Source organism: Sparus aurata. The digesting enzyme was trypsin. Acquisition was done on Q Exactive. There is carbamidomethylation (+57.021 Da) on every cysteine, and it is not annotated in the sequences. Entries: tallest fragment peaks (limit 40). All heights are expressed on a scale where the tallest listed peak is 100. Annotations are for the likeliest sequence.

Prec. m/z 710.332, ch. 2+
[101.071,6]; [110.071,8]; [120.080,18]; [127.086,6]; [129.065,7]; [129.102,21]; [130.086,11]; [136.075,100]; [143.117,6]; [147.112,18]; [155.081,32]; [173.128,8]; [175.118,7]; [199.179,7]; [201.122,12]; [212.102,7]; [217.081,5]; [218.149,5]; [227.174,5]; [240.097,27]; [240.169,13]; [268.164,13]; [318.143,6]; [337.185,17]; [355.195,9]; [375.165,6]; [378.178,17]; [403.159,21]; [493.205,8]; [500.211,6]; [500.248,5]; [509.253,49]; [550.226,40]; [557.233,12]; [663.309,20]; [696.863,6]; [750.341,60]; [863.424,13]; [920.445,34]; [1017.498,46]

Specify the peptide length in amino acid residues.
Residue count: 13.

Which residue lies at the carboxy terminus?
Lysine [K].

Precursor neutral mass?
Neutral mass = 2 × (m/z − 1.00728) = 1418.649 Da.

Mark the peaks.
147.112  y1 +K
218.149  y2 +A
378.178  y3 +C
493.205  y4 +D
550.226  y5 +G
663.309  y6 +I
750.341  y7 +S
863.424  y8 +L
920.445  y9 +G
1017.498  y10 +P
509.253  y10^2
240.097  b2 +[Gln->pyro-Glu]-QQ
403.159  b3 +Y
500.211  b4 +P
557.233  b5 +G
129.102  y1-H2O
130.086  y1-NH3
201.122  y2-NH3
500.248  y10-H2O^2
212.102  a2
375.165  a3
127.086  PG-CO internal
155.081  PG internal
268.164  PGL internal
318.143  YPG internal
355.195  PGLS internal
101.071  immonium Q
136.075  immonium Y

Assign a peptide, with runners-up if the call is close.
{"[Gln->pyro-Glu]-QQYPGLSIGDCAK": 0.99}

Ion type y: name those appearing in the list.
y1, y2, y3, y4, y5, y6, y7, y8, y9 and y10.

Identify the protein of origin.
High mobility group protein B2 (hmgb2b, A0A671UKL0), residues 117 to 129.

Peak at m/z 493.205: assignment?
At m/z 493.205: y4, corresponding to the last 4 residues (DCAK), charge 1+.

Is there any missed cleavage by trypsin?
None present.